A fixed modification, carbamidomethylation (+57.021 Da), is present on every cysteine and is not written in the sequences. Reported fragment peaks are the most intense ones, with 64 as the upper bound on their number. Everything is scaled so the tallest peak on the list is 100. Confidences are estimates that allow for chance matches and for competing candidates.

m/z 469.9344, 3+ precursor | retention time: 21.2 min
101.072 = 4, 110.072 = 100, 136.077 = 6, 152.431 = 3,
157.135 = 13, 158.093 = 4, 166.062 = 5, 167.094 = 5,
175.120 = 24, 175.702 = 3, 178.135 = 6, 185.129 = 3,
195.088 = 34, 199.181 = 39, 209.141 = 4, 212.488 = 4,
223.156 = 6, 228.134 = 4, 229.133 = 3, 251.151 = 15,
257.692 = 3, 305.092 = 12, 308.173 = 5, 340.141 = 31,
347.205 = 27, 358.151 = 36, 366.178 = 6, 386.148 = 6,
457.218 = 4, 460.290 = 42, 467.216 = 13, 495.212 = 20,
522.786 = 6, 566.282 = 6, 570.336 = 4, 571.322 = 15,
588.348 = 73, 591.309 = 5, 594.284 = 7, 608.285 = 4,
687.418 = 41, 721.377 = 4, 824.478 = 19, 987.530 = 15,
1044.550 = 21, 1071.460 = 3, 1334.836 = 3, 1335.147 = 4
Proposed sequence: ILHGYHVQITAR
Posterior probability: 0.99
Modifications: none; Elemental formula: C64H102N20O16; Error: +2.2 ppm; Share of listed intensity explained: 76%; Bond coverage: 8 of 11; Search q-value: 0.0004; Protein match: Uncharacterized protein (SMACR_08461, A0A8S8ZEN4); Position in protein: 126-137; Order not fixed by the main ion series: G4-Y5, T10-A11
Interpreted peaks: 101.07 (Imm-Q); 110.07 (Imm-H); 136.08 (Imm-Y); 158.09 (y1-NH3); 167.09 (int HG-CO); 175.12 (y1); 195.09 (int HG); 199.18 (a2); 223.16 (int LH-CO); 228.13 (int VQ); 229.13 (y2-NH3); 251.15 (int LH); 308.17 (int LHG); 347.21 (y3); 358.15 (int HGY); 457.22 (int GYHV); 460.29 (y4); 495.21 (int HGYH); 522.79 (y9++); 570.34 (y5-H2O); 571.32 (y5-NH3); 588.35 (y5); 591.31 (y10++); 687.42 (y6); 721.38 (b6); 824.48 (y7)

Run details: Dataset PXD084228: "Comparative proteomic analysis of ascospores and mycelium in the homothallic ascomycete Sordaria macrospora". Source species: Sordaria macrospora. Mycelium (liquid SWG, 4 days) or ascospores (solid SWG, 9-12 days) ground in liquid nitrogen, lysed; 12% SDS-PAGE lanes cut into 6 slices, in-gel digestion, C18 STAGE tips; nanoLC C18 on Q Exactive HF, data-dependent top-10 HCD. Sample details: genotype: wild type; medium: SWG medium. Digestion enzyme: trypsin. Fragmentation: HCD; instrument: Q Exactive HF.